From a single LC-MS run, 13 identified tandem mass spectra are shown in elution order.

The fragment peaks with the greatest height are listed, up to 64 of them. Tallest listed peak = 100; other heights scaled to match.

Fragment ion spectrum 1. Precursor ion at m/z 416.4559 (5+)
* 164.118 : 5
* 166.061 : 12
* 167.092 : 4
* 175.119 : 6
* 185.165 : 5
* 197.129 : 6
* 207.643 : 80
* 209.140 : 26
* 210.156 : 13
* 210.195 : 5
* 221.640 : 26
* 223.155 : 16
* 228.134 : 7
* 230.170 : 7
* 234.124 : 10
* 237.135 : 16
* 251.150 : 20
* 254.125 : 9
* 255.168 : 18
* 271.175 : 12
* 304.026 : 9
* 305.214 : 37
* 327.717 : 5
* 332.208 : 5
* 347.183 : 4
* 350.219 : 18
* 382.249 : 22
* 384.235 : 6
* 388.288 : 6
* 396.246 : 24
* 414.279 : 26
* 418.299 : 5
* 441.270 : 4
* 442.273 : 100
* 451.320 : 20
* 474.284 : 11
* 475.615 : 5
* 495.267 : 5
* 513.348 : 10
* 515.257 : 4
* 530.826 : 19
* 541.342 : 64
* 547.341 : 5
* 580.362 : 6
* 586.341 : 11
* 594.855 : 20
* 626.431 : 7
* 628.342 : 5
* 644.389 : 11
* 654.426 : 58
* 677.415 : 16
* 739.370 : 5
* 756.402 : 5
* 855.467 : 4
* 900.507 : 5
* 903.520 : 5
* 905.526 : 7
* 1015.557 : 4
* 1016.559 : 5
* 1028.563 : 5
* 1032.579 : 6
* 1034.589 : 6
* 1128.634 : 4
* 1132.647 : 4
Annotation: 451.320 y1 | 580.362 y2 | 677.415 y3 | 474.284 y5^2+ | 530.826 y6^2+ | 594.855 y7^2+ | 644.389 y8^2+ | 475.615 y9^3+ | 442.273 b1 | 221.640 b1^2+ | 541.342 b2 | 271.175 b2^2+ | 654.426 b3 | 327.717 b3^2+ | 396.246 b4^2+ | 586.341 y7-NH3^2+ | 414.279 a1 | 513.348 a2 | 626.431 a3 | 209.140 HV-CO internal | 223.155 LH-CO internal | 228.134 VQ internal | 237.135 HV internal | 251.150 LH internal | 350.219 VLH internal | 384.235 LNR internal | 305.214 intact tag
Best candidate: (+304.21)-HVLHVQLNRPEK(+304.21)
Posterior probability: 99%
Could also be: nothing close
Share of listed intensity explained: 65% | Bond coverage: 10 of 11 | Source protein: Delta(3,5)-Delta(2,4)-dienoyl-CoA isomerase, mitochondrial (Ech1, Q62651) | Organism: Rattus norvegicus

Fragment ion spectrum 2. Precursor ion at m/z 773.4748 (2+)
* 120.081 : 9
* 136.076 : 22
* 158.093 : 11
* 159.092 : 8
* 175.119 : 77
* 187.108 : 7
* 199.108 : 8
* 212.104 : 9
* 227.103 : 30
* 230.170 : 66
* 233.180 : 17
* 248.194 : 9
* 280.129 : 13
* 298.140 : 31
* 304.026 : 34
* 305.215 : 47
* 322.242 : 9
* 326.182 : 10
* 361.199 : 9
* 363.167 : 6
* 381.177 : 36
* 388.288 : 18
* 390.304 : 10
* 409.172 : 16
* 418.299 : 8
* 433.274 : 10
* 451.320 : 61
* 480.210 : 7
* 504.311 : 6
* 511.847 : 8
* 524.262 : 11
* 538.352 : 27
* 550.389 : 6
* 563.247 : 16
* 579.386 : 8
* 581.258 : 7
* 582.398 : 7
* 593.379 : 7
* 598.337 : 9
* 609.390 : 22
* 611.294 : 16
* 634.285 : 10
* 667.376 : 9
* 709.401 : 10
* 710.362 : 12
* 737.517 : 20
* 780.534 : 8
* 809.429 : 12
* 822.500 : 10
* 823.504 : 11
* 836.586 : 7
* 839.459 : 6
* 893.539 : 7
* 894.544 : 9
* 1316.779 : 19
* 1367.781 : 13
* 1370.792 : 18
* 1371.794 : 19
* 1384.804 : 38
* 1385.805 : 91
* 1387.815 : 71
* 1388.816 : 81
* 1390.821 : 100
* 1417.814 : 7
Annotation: 175.119 y1 | 361.199 y2 | 524.262 y3 | 611.294 y4 | 710.362 y5 | 809.429 y6 | 737.517 b1 | 836.586 b2 | 511.847 b4^2+ | 593.379 b5^2+ | 158.093 y1-NH3 | 136.076 imm. Y | 159.092 imm. W | 305.215 intact tag
Best candidate: (+304.21)-K(+304.21)VVSYWR
Posterior probability: 99%
Could also be: nothing close
Share of listed intensity explained: 20% | Bond coverage: 6 of 6

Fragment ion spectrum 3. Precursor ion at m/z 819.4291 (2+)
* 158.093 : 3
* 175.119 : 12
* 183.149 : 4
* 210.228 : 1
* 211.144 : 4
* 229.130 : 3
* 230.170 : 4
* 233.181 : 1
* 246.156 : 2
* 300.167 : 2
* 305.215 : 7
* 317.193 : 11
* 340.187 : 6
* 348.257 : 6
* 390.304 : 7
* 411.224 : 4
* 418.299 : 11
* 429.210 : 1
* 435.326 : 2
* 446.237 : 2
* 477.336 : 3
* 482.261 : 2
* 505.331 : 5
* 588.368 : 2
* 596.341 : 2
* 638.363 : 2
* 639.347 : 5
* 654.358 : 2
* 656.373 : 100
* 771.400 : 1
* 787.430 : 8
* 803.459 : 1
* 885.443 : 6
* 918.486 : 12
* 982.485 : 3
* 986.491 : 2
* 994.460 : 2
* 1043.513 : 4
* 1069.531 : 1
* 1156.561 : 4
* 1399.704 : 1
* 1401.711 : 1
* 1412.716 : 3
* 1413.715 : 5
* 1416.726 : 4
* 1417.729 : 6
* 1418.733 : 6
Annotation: 175.119 y1 | 246.156 y2 | 317.193 y3 | 446.237 y4 | 656.373 y6 | 771.400 y7 | 885.443 y8 | 986.491 y9 | 418.299 b1 | 505.331 b2 | 982.485 b6 | 158.093 y1-NH3 | 229.130 y2-NH3 | 300.167 y3-NH3 | 429.210 y4-NH3 | 638.363 y6-H2O | 639.347 y6-NH3 | 1069.531 y10-CH4SO | 1156.561 y11-CH4SO | 588.368 b3-CH4SO | 803.459 b5-CH4SO | 918.486 b6-CH4SO | 390.304 a1 | 477.336 a2 | 787.430 p-CH4SO^2+ | 183.149 PL-CO internal | 211.144 PL internal | 340.187 PLE internal | 411.224 PLEA internal | 482.261 PLEAA internal | 305.215 intact tag
Best candidate: (+304.21)-LSM(+15.99)TNDPLEAAR
Posterior probability: 99%
Could also be: nothing close
Share of listed intensity explained: 82% | Bond coverage: 10 of 11 | Source protein: Ornithine transcarbamylase, mitochondrial (Otc, P00481) | Organism: Rattus norvegicus

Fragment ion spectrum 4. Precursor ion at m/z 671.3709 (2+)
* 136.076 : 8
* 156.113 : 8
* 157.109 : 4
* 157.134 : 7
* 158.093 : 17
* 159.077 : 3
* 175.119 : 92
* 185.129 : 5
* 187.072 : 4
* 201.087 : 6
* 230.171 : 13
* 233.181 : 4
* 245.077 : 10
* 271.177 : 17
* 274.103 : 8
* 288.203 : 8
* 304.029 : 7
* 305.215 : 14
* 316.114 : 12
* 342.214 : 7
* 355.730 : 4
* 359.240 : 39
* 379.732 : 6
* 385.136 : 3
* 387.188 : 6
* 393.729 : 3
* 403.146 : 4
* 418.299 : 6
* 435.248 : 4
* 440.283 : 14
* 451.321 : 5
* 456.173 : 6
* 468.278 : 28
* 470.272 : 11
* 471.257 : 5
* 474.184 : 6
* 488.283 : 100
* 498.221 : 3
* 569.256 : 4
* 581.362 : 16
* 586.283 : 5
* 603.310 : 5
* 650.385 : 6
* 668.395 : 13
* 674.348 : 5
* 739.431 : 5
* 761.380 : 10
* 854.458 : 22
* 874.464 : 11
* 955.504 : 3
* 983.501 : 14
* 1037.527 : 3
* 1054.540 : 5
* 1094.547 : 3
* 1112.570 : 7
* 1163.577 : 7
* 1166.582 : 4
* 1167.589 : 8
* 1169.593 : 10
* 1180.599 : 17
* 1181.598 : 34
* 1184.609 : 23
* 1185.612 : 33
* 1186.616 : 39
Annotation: 175.119 y1 | 288.203 y2 | 359.240 y3 | 488.283 y4 | 603.310 y5 | 674.348 y6 | 761.380 y7 | 874.464 y8 | 468.278 b1 | 581.362 b2 | 668.395 b3 | 739.431 b4 | 854.458 b5 | 983.501 b6 | 1054.540 b7 | 157.109 y1-H2O | 158.093 y1-NH3 | 271.177 y2-NH3 | 342.214 y3-NH3 | 470.272 y4-H2O | 471.257 y4-NH3 | 586.283 y5-NH3 | 650.385 b3-H2O | 440.283 a1 | 955.504 a6 | 157.134 AL-CO internal | 159.077 SA internal | 185.129 AL internal | 187.072 AD internal | 201.087 EA internal | 245.077 DE internal | 274.103 SAD internal | 316.114 ADE internal | 387.188 LSAD internal | 403.146 SADE internal | 136.076 imm. Y | 305.215 intact tag
Best candidate: (+304.21)-YLSADEALR
Posterior probability: 99%
Could also be: nothing close
Share of listed intensity explained: 67% | Bond coverage: 8 of 8 | Source protein: Peroxisomal bifunctional enzyme (Ehhadh, P07896) | Organism: Rattus norvegicus

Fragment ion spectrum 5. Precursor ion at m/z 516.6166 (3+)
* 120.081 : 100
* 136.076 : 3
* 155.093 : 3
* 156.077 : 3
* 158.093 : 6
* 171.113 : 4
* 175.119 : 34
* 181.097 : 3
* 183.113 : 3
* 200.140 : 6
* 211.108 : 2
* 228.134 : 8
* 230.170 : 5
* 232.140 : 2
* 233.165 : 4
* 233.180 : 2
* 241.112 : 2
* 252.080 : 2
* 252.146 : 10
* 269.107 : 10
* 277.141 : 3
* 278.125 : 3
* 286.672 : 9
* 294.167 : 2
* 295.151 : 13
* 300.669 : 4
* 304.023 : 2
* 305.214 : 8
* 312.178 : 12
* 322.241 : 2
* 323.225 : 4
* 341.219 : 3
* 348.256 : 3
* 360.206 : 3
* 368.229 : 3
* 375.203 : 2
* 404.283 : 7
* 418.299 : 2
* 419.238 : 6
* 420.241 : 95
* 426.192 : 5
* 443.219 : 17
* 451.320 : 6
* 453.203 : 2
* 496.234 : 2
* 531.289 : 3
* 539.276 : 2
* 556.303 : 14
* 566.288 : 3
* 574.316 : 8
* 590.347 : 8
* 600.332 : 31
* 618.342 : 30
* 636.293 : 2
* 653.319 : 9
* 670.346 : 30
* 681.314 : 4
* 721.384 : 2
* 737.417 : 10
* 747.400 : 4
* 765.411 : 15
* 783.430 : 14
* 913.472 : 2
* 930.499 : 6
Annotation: 175.119 y1 | 312.178 y2 | 443.219 y3 | 556.303 y4 | 670.346 y5 | 783.430 y6 | 930.499 y7 | 420.241 b1 | 618.342 b3 | 765.411 b4 | 158.093 y1-NH3 | 294.167 y2-H2O | 295.151 y2-NH3 | 426.192 y3-NH3 | 539.276 y4-NH3 | 653.319 y5-NH3 | 913.472 y7-NH3 | 600.332 b3-H2O | 747.400 b4-H2O | 590.347 a3 | 737.417 a4 | 200.140 LN-CO internal | 228.134 LN internal | 241.112 MH-CO internal | 269.107 MH internal | 341.219 LNL internal | 375.203 FLN internal | 496.234 NLMH internal | 120.081 imm. F | 305.214 intact tag
Best candidate: (+304.21)-DPTFLNLMHR
Posterior probability: 99%
Could also be: nothing close
Share of listed intensity explained: 80% | Bond coverage: 8 of 9 | Source protein: Cytochrome P450 2C11 (Cyp2c11, P08683) | Organism: Rattus norvegicus

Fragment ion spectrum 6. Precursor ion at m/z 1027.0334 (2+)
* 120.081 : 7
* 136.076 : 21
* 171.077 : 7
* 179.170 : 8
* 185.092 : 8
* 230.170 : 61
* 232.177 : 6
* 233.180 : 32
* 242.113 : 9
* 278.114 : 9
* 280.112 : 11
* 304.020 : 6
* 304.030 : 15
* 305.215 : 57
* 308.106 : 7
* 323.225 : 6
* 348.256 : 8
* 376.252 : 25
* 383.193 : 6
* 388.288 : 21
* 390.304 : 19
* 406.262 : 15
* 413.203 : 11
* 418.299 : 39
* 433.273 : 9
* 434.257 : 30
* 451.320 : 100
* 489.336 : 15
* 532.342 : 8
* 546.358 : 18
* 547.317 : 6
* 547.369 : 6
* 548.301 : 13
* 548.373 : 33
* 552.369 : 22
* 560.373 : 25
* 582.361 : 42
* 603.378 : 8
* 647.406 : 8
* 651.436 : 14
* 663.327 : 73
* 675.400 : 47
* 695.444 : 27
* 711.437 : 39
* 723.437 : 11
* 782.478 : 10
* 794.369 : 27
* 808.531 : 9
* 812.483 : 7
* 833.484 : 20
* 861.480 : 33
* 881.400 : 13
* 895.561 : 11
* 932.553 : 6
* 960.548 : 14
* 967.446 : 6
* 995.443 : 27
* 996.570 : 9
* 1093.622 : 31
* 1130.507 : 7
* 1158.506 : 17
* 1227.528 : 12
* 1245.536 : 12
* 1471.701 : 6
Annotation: 451.320 y1 | 582.361 y2 | 695.444 y3 | 808.531 y4 | 895.561 y5 | 434.257 b1 | 548.301 b2 | 663.327 b3 | 794.369 b4 | 881.400 b5 | 995.443 b6 | 1158.506 b7 | 1245.536 b8 | 1471.701 b10 | 1227.528 b8-H2O | 406.262 a1 | 967.446 a6 | 1130.507 a7 | 136.076 imm. Y | 305.215 intact tag
Best candidate: (+304.21)-ENDMSNYSLLMK(+304.21)
Posterior probability: 99%
Could also be: nothing close
Share of listed intensity explained: 42% | Bond coverage: 11 of 11

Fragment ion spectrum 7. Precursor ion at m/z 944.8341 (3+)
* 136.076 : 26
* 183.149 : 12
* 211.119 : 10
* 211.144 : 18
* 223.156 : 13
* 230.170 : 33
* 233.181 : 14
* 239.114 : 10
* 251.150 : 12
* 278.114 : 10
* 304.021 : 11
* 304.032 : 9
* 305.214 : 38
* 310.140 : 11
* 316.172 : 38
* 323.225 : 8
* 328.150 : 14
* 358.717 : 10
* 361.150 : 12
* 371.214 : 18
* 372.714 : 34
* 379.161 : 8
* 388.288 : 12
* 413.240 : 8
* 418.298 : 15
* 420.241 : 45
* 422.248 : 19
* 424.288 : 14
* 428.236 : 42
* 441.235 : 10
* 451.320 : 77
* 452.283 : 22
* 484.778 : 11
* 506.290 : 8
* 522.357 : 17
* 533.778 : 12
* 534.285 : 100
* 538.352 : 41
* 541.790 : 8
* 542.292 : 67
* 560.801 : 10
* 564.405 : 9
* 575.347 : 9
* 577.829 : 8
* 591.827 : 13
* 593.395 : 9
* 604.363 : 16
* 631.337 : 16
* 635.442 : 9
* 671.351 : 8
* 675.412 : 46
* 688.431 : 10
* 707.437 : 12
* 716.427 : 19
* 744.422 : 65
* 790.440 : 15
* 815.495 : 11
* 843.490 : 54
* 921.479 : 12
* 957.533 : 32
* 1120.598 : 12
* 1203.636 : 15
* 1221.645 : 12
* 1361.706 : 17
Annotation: 451.320 y1 | 538.352 y2 | 675.412 y3 | 790.440 y4 | 921.479 y5 | 1361.706 y9 | 420.241 b1 | 534.285 b2 | 631.337 b3 | 744.422 b4 | 843.490 b5 | 957.533 b6 | 1120.598 b7 | 1221.645 b8 | 1203.636 b8-H2O | 506.290 a2 | 716.427 a4 | 815.495 a5 | 183.149 PL-CO internal | 211.119 TH-CO internal | 211.144 PL internal | 223.156 HL-CO internal | 239.114 TH internal | 251.150 HL internal | 278.114 NY internal | 310.140 PTE-H2O internal | 328.150 PTE internal | 361.150 NYT-H2O internal | 379.161 NYT internal | 441.235 LPTE internal | 136.076 imm. Y | 305.214 intact tag
Best candidate: (+304.21)-DNPLVNYTHLPTEIMDHSK(+304.21)
Posterior probability: 99%
Could also be: nothing close
Share of listed intensity explained: 60% | Bond coverage: 14 of 18 | Source protein: Sulfotransferase 1B1 (Sult1b1, P52847) | Organism: Rattus norvegicus

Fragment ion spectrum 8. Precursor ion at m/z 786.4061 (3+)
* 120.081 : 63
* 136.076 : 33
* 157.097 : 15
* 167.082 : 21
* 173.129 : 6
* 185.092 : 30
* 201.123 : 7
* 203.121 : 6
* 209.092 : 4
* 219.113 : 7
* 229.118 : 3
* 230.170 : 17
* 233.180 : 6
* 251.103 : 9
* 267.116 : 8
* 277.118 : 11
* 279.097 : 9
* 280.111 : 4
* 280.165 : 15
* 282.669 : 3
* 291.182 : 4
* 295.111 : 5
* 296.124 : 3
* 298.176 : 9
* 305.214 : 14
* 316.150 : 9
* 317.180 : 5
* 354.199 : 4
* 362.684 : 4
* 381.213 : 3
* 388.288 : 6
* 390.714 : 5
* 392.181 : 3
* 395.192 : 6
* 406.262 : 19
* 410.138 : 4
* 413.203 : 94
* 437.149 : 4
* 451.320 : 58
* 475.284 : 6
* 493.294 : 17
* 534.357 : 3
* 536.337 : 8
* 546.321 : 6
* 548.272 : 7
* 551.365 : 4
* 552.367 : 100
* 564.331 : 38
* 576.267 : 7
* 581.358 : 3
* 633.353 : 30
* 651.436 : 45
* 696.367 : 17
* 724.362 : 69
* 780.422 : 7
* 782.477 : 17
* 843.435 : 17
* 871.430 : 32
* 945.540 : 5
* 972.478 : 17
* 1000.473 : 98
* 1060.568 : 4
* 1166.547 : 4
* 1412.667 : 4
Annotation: 451.320 y1 | 552.367 y2 | 651.436 y3 | 782.477 y4 | 945.540 y5 | 1060.568 y6 | 406.262 b1 | 493.294 b2 | 564.331 b3 | 724.362 b4 | 871.430 b5 | 1000.473 b6 | 1412.667 b10 | 534.357 y2-H2O | 475.284 b2-H2O | 546.321 b3-H2O | 1166.547 b8-H2O | 536.337 a3 | 696.367 a4 | 843.435 a5 | 972.478 a6 | 157.097 PS-CO internal | 167.082 PS-H2O internal | 173.129 SL-CO internal | 185.092 PS internal | 201.123 SL internal | 229.118 LD internal | 251.103 DY-CO internal | 267.116 YM-CO internal | 277.118 FE internal | 279.097 DY internal | 280.165 PSL-H2O internal | 295.111 YM internal | 298.176 PSL internal | 316.150 SLD internal | 392.181 LDY internal | 410.138 DYM internal | 413.203 PSLD internal | 437.149 C(+57.02)FE internal | 576.267 PSLDY internal | 120.081 imm. F | 136.076 imm. Y | 305.214 intact tag
Best candidate: (+304.21)-TSAC(+57.02)FEPSLDYMVTK(+304.21)
Posterior probability: 99%
Could also be: nothing close
Share of listed intensity explained: 88% | Bond coverage: 12 of 14 | Source protein: Carbamoyl-phosphate synthase [ammonia], mitochondrial (Cps1, P07756) | Organism: Rattus norvegicus

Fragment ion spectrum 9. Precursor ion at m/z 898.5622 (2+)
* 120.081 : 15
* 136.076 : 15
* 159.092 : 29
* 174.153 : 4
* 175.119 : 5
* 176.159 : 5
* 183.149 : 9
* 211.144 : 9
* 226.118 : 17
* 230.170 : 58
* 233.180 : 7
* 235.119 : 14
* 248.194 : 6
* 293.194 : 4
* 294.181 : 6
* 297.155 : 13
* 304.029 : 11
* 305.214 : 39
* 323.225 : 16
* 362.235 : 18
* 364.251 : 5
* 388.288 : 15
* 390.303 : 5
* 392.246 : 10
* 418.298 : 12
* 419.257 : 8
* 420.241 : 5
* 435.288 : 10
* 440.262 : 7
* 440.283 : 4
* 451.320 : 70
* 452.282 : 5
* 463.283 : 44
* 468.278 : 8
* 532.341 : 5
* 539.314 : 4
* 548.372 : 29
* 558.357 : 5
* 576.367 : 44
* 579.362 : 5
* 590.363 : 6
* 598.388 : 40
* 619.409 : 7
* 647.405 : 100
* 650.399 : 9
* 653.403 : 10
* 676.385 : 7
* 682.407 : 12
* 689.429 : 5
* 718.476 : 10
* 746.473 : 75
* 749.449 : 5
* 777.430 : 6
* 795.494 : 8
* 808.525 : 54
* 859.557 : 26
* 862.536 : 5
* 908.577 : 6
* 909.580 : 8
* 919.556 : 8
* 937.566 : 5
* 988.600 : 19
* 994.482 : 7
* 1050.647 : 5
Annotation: 451.320 y1 | 598.388 y2 | 808.525 y4 | 937.566 y5 | 1050.647 y6 | 362.235 b1 | 463.283 b2 | 576.367 b3 | 647.405 b4 | 746.473 b5 | 859.557 b6 | 988.600 b7 | 919.556 y5-H2O | 558.357 b3-H2O | 435.288 a2 | 548.372 a3 | 619.409 a4 | 718.476 a5 | 183.149 PI-CO internal | 211.144 PI internal | 120.081 imm. F | 305.214 intact tag
Best candidate: (+304.21)-GTIAVIEPIFK(+304.21)
Posterior probability: 99%
Could also be: nothing close
Share of listed intensity explained: 61% | Bond coverage: 9 of 10

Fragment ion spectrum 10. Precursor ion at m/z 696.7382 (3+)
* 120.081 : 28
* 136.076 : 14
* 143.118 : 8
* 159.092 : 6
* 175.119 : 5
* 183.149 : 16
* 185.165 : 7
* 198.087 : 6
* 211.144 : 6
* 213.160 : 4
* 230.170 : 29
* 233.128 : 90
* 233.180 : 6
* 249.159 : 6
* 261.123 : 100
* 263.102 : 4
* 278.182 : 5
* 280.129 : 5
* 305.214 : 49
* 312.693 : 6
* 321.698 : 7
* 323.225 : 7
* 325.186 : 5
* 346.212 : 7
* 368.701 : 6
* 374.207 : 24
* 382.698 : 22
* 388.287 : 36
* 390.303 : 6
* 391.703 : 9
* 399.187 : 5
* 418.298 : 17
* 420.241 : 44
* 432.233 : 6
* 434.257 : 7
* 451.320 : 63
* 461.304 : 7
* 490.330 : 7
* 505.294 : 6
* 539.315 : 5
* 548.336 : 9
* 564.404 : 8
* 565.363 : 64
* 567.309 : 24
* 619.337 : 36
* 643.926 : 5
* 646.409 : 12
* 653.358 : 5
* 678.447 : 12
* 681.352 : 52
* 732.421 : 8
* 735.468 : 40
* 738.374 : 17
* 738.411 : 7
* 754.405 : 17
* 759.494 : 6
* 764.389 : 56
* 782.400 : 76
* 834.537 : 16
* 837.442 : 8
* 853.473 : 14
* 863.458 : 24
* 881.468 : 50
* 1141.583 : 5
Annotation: 451.320 y1 | 565.363 y2 | 678.447 y3 | 735.468 y4 | 834.537 y5 | 420.241 b1 | 567.309 b2 | 681.352 b3 | 782.400 b4 | 881.468 b5 | 1141.583 b7 | 548.336 y2-NH3 | 764.389 b4-H2O | 863.458 b5-H2O | 539.315 a2 | 653.358 a3 | 754.405 a4 | 853.473 a5 | 185.165 IV-CO internal | 213.160 IV internal | 233.128 PY-CO internal | 261.123 PY internal | 374.207 PYI internal | 120.081 imm. F | 136.076 imm. Y | 305.214 intact tag
Best candidate: (+304.21)-DFNTVPYIVGINK(+304.21)
Posterior probability: 99%
Could also be: nothing close
Share of listed intensity explained: 70% | Bond coverage: 11 of 12

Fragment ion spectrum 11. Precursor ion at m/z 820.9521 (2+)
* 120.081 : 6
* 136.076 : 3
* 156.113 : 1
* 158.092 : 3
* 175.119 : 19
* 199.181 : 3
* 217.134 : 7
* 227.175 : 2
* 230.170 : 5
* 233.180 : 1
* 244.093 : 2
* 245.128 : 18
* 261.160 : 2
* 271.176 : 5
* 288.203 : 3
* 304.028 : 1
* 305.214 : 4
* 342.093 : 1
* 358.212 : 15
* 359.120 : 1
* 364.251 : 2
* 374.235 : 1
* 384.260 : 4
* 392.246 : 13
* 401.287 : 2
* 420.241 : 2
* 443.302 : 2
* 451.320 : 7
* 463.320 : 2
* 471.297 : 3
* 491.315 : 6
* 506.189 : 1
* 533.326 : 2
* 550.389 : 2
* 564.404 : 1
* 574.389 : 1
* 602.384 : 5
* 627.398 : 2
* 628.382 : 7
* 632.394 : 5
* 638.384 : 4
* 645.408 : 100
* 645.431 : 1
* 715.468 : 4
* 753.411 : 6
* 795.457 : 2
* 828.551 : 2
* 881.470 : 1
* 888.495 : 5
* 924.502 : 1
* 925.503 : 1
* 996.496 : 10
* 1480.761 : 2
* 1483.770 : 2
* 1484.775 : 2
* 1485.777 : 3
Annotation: 175.119 y1 | 288.203 y2 | 401.287 y3 | 645.408 y5 | 888.495 y7 | 392.246 b1 | 491.315 b2 | 638.384 b3 | 753.411 b4 | 881.470 b5 | 996.496 b6 | 158.092 y1-NH3 | 271.176 y2-NH3 | 384.260 y3-NH3 | 628.382 y5-NH3 | 364.251 a1 | 463.320 a2 | 199.181 LL-CO internal | 217.134 PF-CO internal | 227.175 LL internal | 244.093 DQ internal | 245.128 PF internal | 261.160 FL internal | 358.212 PFL internal | 359.120 DQD internal | 471.297 PFLL internal | 506.189 FDQD internal | 120.081 imm. F | 305.214 intact tag
Best candidate: (+304.21)-SVFDQDPFLLR
Posterior probability: 99%
Could also be: nothing close
Share of listed intensity explained: 80% | Bond coverage: 9 of 10 | Source protein: UDP-glucuronosyltransferase 1A1 (Ugt1a1, Q64550) | Organism: Rattus norvegicus

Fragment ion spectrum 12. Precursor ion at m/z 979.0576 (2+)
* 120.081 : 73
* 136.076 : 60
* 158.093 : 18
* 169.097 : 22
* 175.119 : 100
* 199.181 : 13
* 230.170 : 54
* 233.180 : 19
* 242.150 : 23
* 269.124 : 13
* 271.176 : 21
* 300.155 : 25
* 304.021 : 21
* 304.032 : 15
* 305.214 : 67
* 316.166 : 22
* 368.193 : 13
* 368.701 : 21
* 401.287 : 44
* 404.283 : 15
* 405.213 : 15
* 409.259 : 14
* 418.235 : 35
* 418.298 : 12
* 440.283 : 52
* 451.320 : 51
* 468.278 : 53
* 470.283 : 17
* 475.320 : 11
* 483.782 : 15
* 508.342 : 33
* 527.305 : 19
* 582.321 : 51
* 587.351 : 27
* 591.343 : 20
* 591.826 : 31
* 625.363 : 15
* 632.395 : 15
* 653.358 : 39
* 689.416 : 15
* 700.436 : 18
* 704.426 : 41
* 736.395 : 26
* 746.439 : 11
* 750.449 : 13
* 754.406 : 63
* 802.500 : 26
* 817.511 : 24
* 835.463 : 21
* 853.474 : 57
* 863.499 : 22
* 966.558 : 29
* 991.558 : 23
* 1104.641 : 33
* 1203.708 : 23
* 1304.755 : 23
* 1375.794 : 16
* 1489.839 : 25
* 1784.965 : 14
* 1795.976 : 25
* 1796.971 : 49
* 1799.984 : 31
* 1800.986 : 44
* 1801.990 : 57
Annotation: 175.119 y1 | 401.287 y3 | 587.351 y5 | 700.436 y6 | 863.499 y7 | 991.558 y8 | 1104.641 y9 | 1203.708 y10 | 1304.755 y11 | 1375.794 y12 | 1489.839 y13 | 468.278 b1 | 582.321 b2 | 653.358 b3 | 754.406 b4 | 853.474 b5 | 966.558 b6 | 158.093 y1-NH3 | 271.176 y2-NH3 | 736.395 b4-H2O | 835.463 b5-H2O | 440.283 a1 | 625.363 a3 | 242.150 IQ internal | 300.155 IGE internal | 405.213 IQY internal | 136.076 imm. Y | 305.214 intact tag
Best candidate: (+304.21)-YNATVIQYIGELLR
Posterior probability: 99%
Could also be: nothing close
Share of listed intensity explained: 52% | Bond coverage: 11 of 13

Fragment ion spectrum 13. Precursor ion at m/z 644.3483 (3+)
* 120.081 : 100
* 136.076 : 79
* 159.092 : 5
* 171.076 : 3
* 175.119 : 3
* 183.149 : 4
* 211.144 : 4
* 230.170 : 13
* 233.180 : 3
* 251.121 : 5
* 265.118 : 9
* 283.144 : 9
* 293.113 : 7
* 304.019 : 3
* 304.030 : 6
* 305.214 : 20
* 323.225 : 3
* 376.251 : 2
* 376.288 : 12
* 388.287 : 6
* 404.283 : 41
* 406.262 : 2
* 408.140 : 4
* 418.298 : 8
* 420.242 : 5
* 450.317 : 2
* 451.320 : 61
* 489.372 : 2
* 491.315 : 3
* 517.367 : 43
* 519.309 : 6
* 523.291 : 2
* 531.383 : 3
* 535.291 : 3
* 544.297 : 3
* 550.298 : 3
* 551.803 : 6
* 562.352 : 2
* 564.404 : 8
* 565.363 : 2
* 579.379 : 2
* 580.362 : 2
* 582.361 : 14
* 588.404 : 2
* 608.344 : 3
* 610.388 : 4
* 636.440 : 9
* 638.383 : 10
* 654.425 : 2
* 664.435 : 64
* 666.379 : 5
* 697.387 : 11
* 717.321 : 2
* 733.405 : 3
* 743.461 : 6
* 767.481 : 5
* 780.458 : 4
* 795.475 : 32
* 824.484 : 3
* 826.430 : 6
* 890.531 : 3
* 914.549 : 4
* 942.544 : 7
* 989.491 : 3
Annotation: 451.320 y1 | 582.361 y2 | 697.387 y3 | 826.430 y4 | 989.491 y5 | 404.283 b1 | 517.367 b2 | 664.435 b3 | 795.475 b4 | 942.544 b5 | 376.288 a1 | 489.372 a2 | 636.440 a3 | 767.481 a4 | 914.549 a5 | 265.118 YE-CO internal | 293.113 YE internal | 408.140 YED internal | 120.081 imm. F | 136.076 imm. Y | 305.214 intact tag
Best candidate: (+304.21)-VLFMFYEDMK(+304.21)
Posterior probability: 99%
Could also be: nothing close
Share of listed intensity explained: 75% | Bond coverage: 9 of 9

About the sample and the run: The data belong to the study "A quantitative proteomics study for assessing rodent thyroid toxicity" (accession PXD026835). Organism(s): Rattus norvegicus. Recorded for this sample: strain: Wistar (RjHan:WI), male; material: liver; fraction: 1. The sample was digested using trypsin. The instrument in this experiment was Q Exactive HF; ions were fragmented by HCD.